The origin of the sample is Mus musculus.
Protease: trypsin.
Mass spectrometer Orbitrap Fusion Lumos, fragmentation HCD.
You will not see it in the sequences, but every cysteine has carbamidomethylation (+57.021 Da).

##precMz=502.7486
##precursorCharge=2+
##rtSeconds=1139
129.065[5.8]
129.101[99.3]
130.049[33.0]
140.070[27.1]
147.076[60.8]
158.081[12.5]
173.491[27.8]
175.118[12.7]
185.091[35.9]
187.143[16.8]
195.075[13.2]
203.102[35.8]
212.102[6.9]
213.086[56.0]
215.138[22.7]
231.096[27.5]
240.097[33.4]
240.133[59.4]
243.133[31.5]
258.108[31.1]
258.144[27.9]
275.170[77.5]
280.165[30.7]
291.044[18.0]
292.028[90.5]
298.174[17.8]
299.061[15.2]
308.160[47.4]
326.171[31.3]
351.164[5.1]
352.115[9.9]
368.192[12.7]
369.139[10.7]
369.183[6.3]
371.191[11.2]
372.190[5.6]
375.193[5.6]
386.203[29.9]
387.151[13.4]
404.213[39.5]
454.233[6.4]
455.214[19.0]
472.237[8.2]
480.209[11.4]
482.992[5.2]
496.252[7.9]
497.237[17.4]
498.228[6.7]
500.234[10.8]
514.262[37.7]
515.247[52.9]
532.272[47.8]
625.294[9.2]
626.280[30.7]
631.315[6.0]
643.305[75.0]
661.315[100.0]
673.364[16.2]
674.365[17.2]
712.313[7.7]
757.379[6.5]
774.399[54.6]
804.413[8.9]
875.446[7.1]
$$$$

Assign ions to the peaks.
{"147.076": "y1 +Q", "275.170": "y2 +K", "404.213": "y3 +E", "532.272": "y4 +Q", "661.315": "y5 +E", "774.399": "y6 +I", "875.446": "y7 +T", "231.096": "b2 +ET", "129.065": "y1-H2O", "130.049": "y1-NH3", "258.144": "y2-NH3", "386.203": "y3-H2O", "514.262": "y4-H2O", "515.247": "y4-NH3", "643.305": "y5-H2O", "757.379": "y6-NH3", "213.086": "b2-H2O", "326.171": "b3-H2O", "455.214": "b4-H2O", "712.313": "b6-H2O", "203.102": "a2", "187.143": "internal TI-CO", "215.138": "internal TI", "240.097": "internal EQ-H2O", "243.133": "internal IE", "258.108": "internal EQ", "369.139": "internal EQE-H2O", "371.191": "internal IEQ", "387.151": "internal EQE", "472.237": "internal TIEQ", "500.234": "internal IEQE"}

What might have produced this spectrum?
ETIEQEKQ
Posterior probability: 0.99
Close rivals: none

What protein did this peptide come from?
Thymosin beta-4 (Tmsb4x, P20065), residues 39 to 46.